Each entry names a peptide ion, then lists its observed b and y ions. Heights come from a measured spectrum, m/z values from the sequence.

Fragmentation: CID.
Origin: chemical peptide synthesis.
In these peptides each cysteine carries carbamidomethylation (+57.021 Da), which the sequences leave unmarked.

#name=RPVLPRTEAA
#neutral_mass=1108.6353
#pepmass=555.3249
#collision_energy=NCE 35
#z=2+
m/e,intensity,Ion
161.0921,0.01,y2
254.1611,0.03,b2
274.1454,0.01,y5++
282.1868,0.01,b5++
290.1347,0.01,y3
322.6718,0.01,y6++
353.2296,0.05,b3
360.2374,0.19,b6++
379.2138,0.03,y7++
391.1823,0.02,y4
410.7612,0.09,b7++
428.7480,0.01,y8++
466.3136,0.56,b4
475.2825,0.76,b8++
477.2744,0.16,y9++
510.8011,0.29,b9++
563.3664,0.03,b5
644.3362,0.25,y6
719.4675,0.01,b6
757.4203,0.19,y7
820.5152,0.01,b7
856.4887,0.12,y8
949.5578,0.01,b8
953.5414,1.00,y9
1020.5949,0.01,b9

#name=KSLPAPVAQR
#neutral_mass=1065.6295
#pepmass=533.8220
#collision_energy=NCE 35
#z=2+
m/e,intensity,Ion
175.1190,0.02,y1
216.1343,0.02,b2
249.1577,0.01,b5++
285.6715,0.03,y5++
303.1775,0.01,y2
321.1901,0.01,y6++
329.2183,0.12,b3
347.2183,0.01,b7++
369.7165,0.08,y7++
374.2146,0.02,y3
426.2585,0.13,y8++
426.2711,0.13,b4
446.7662,0.01,b9++
469.7745,0.01,y9++
473.2831,0.01,y4
497.3082,0.04,b5
570.3358,0.17,y5
594.3610,0.01,b6
641.3729,0.06,y6
693.4294,0.02,b7
738.4257,1.00,y7
764.4665,0.01,b8
851.5098,0.13,y8
892.5251,0.02,b9
938.5418,0.27,y9

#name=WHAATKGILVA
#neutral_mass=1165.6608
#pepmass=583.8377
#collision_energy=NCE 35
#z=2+
m/e,intensity,Ion
189.1234,0.02,y2
284.1373,0.02,b5++
302.2074,0.01,y3
324.1455,0.39,b2
348.1848,0.01,b6++
351.2314,0.01,y7++
386.7500,0.01,y8++
395.1826,0.10,b3
422.2686,0.01,y9++
433.2376,0.02,b8++
466.2197,0.05,b4
472.3130,0.02,y5
489.7796,0.19,b9++
490.7980,0.15,y10++
539.3138,1.00,b10++
567.2674,0.08,b5
600.4079,0.02,y6
695.3624,0.03,b6
701.4556,0.04,y7
752.3839,0.01,b7
772.4927,0.10,y8
843.5298,0.50,y9
865.4679,0.08,b8
978.5519,0.08,b9
980.5887,0.01,y10
1077.6204,0.01,b10

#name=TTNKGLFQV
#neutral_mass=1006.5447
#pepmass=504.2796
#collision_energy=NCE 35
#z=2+
m/e,intensity,Ion
203.1026,0.12,b2
223.1239,0.01,b4++
246.1448,0.15,y2
308.1767,0.01,b6++
317.1456,0.02,b3
346.2105,0.01,y6++
381.7109,0.06,b7++
393.2133,0.21,y3
403.2320,0.01,y7++
445.7402,1.00,b8++
453.7558,0.03,y8++
506.2973,0.01,y4
563.3188,0.05,y5
615.3461,0.35,b6
691.4138,0.04,y6
762.4145,0.41,b7
805.4567,0.31,y7
890.4730,0.12,b8
906.5043,0.01,y8

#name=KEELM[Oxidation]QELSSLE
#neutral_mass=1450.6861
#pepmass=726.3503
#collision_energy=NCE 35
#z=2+
m/e,intensity,Ion
258.1448,0.03,b2
261.1445,0.21,y2
348.1765,0.13,y3
387.1874,0.04,b3
388.1864,0.01,b6++
435.2086,0.25,y4
452.7077,0.01,b7++
500.2715,0.22,b4
509.2497,0.24,b8++
548.2926,0.20,y5
552.7657,0.12,b9++
596.2817,0.27,b10++
647.3069,0.33,b5
652.8237,0.75,b11++
677.3352,0.15,y6
775.3655,0.17,b6
805.3938,0.24,y7
904.4081,0.40,b7
952.4292,0.13,y8
1017.4921,1.00,b8
1065.5133,0.06,y9
1104.5242,0.57,b9
1191.5562,0.60,b10
1194.5558,0.03,y10
1304.6403,0.15,b11
1323.5984,0.01,y11